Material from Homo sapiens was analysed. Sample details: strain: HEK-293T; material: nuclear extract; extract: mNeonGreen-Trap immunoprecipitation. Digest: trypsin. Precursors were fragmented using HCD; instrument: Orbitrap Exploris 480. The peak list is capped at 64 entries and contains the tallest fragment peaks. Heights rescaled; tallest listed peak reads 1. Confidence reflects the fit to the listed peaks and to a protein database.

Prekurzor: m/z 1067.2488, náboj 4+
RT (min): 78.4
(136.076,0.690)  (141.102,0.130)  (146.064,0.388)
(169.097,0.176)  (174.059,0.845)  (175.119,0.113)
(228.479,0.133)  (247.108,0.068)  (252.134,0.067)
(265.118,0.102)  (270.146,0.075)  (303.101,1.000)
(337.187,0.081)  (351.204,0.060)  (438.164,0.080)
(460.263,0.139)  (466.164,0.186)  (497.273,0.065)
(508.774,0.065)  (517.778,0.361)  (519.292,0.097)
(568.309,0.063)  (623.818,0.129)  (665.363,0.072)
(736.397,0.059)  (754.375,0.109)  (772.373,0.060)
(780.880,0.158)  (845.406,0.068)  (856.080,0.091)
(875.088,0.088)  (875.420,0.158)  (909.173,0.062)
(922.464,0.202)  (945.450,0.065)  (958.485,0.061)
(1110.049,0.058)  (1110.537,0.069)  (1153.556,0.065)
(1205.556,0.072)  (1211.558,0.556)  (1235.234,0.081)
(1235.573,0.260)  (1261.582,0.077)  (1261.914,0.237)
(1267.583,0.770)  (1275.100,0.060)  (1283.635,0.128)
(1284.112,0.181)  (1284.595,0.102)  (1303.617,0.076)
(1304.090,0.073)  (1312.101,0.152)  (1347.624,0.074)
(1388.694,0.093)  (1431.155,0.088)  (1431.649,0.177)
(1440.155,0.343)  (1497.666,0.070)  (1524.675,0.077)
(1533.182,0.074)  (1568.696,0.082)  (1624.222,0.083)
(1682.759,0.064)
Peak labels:
175.119: y1
460.263: y3
517.778: y8^2
623.818: y10^2
780.880: y13^2
845.406: y14^2
958.485: y16^2
1110.049: y19^2
1153.556: y20^2
1283.635: y22^2
856.080: y22^3
1312.101: y23^2
875.088: y23^3
1347.624: y24^2
1440.155: y27^2
1497.666: y28^2
1211.558: y35^3
1235.234: y36^3
174.059: b1
303.101: b2
466.164: b3
508.774: y8-H2O^2
772.373: y13-NH3^2
1275.100: y22-NH3^2
1303.617: y23-NH3^2
1431.155: y27-H2O^2
1431.649: y27-NH3^2
1524.675: y29-NH3^2
1624.222: y31-NH3^2
1682.759: b18-H2O
146.064: a1
438.164: a3
141.102: PA-CO internal
169.097: PA internal
252.134: PAT-H2O internal
270.146: PAT internal
337.187: PAPA internal
497.273: PATVQ internal
568.309: PATVQA internal
136.076: Imm-Y
875.420: y23^3 13C
1235.573: y36^3 13C
Best candidate: (ac)-MEYPAPATVQAADGGAAGPYSSSELLEGQEPDGVRFDRER [probable, 90%]
Mods: acetylation on the N-terminus; Formula: C182H277N51O66S; Source protein: Zinc finger protein 346 (ZNF346, Q9UL40); Precursor neutral mass: 4264.966 Da